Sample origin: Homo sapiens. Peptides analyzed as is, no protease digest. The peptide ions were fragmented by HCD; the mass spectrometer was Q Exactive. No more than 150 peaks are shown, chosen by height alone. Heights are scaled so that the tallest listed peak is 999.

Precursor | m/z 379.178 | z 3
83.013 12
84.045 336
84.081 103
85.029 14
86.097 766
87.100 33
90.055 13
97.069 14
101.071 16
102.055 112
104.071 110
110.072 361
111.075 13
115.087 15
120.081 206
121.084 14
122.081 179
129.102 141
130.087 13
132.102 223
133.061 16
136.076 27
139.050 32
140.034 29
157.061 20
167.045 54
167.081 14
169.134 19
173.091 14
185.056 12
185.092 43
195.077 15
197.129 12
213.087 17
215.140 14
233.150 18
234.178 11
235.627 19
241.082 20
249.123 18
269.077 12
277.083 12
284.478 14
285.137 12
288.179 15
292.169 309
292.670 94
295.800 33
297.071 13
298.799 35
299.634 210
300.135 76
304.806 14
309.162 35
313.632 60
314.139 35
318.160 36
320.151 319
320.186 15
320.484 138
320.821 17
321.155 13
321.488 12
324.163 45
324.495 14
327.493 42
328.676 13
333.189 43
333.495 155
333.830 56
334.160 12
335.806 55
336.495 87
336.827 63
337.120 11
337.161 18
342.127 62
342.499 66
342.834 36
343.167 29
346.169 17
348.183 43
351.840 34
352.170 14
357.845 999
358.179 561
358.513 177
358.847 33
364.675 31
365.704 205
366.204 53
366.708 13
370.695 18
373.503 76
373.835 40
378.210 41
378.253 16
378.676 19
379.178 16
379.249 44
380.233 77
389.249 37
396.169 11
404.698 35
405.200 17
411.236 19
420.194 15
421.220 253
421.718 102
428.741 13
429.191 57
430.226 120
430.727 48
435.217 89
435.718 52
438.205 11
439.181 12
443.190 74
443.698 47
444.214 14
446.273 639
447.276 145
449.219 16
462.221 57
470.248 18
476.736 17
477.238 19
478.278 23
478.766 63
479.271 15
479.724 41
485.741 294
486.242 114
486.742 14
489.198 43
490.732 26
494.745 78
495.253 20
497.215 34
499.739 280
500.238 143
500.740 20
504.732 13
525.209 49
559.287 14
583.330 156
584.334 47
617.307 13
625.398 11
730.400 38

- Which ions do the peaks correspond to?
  [(132.102, "y1 +L"), (233.150, "y2 +T"), (389.249, "y3 +R"), (446.273, "y4 +G"), (583.330, "y5 +H"), (292.169, "y5²⁺"), (730.400, "y6 +F"), (365.704, "y6²⁺"), (430.226, "y7²⁺ +E"), (494.745, "y8²⁺ +E"), (277.083, "b2 +M[Oxidation]E"), (215.140, "y2-H2O"), (421.220, "y7-H2O²⁺"), (485.741, "y8-H2O²⁺"), (213.087, "b2-CH4SO"), (342.127, "b3-CH4SO"), (489.198, "b4-CH4SO"), (443.190, "b7-H2O²⁺"), (357.845, "precursor-CH4SO³⁺"), (373.503, "precursor-NH3³⁺"), (379.178, "precursor³⁺"), (285.137, "int(FH)"), (84.045, "E-H2O immonium"), (86.097, "L/I immonium"), (102.055, "E immonium"), (110.072, "H immonium"), (120.081, "F immonium"), (87.100, "L/I immonium M+1"), (111.075, "H immonium M+1"), (121.084, "F immonium M+1"), (292.670, "y5²⁺ M+1"), (358.179, "precursor-CH4SO³⁺ M+1"), (358.513, "precursor-CH4SO³⁺ M+2"), (358.847, "precursor-CH4SO³⁺ M+3"), (366.204, "y6²⁺ M+1"), (366.708, "y6²⁺ M+2"), (373.835, "precursor-NH3³⁺ M+1"), (421.718, "y7-H2O²⁺ M+1"), (430.727, "y7²⁺ M+1"), (447.276, "y4 M+1"), (486.242, "y8-H2O²⁺ M+1"), (486.742, "y8-H2O²⁺ M+2"), (584.334, "y5 M+1")]

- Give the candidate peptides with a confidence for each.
  M[Oxidation]EEFHGRTL [0.99]

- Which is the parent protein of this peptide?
  Protein cereblon (CRBN, Q96SW2), residues 64 to 72.